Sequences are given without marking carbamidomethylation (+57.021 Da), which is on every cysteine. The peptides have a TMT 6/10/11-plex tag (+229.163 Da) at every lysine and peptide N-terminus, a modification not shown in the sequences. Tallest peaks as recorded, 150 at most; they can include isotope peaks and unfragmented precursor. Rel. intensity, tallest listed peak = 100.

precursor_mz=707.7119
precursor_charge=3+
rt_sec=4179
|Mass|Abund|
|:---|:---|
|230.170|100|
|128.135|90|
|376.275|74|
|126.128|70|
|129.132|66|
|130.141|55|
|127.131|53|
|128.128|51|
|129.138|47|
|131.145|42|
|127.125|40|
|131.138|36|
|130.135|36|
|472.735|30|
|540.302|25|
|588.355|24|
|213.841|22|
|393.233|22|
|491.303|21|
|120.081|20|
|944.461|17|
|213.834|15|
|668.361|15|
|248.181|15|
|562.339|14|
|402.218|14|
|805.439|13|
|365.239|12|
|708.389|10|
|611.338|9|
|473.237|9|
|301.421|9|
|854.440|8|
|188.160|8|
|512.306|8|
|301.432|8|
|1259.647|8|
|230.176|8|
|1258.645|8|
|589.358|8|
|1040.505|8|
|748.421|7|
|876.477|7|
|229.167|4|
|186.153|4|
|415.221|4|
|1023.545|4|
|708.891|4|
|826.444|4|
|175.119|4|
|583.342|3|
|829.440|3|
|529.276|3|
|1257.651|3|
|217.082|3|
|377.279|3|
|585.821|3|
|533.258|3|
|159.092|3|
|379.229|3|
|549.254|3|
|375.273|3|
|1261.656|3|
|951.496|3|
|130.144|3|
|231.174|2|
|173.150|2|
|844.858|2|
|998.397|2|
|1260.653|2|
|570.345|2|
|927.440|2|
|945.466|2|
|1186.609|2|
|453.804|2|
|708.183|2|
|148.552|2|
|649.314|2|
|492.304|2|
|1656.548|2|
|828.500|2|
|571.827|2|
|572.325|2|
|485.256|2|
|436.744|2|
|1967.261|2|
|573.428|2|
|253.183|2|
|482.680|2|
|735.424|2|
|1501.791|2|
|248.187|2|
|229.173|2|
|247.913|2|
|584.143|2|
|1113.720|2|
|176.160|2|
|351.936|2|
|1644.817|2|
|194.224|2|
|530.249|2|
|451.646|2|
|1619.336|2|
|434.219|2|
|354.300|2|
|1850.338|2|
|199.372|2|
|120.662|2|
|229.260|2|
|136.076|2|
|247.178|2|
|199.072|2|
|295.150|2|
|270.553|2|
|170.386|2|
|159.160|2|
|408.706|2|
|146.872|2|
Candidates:
* DRVNDDLISEFPDK (0.99)
Molecular formula: C87[13C]8H151N21[15N]2O31
Error: -0.8 ppm
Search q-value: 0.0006
Organism: Mus musculus
Measured neutral mass: 2120.114 Da
Residues whose order the peaks leave open: D1-D5, S9-E10
Peak assignments: 230.170 cleaved tag, 128.135 tag reporter, 376.275 y1, 126.128 tag reporter, 129.132 tag reporter, 130.141 tag reporter, 127.131 tag reporter, 128.128 tag reporter, 129.138 tag reporter, 131.145 tag reporter, 127.125 tag reporter, 131.138 tag reporter, 130.135 tag reporter, 472.735 b6(2+), 588.355 y3, 491.303 y2, 120.081 immonium F, 944.461 b6, 473.237 b6(2+) M+1, 589.358 y3 M+1, 415.221 b5(2+), 583.342 b3-NH3, 829.440 b5, 529.276 b7(2+), 377.279 y1 M+1, 585.821 b8(2+), 951.496 y6, 130.144 tag reporter, 231.174 cleaved tag M+1, 570.345 y3-H2O, 927.440 b6-NH3, 945.466 b6 M+1, 492.304 y2 M+1, 735.424 y4

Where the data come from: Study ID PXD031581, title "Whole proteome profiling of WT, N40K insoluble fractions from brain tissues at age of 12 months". Biological source: Mus musculus. Hippocampus extracted with RIPA; insoluble pellet in 8 M urea/2% SDS, in-gel digestion, TMT labeling, basic pH RP-HPLC into 80 fractions, 2.5 h C18 nanoLC gradient, Q Exactive HF data-dependent MS/MS. For digestion, trypsin was used. Fragment spectra were generated by HCD and measured on Q Exactive HF.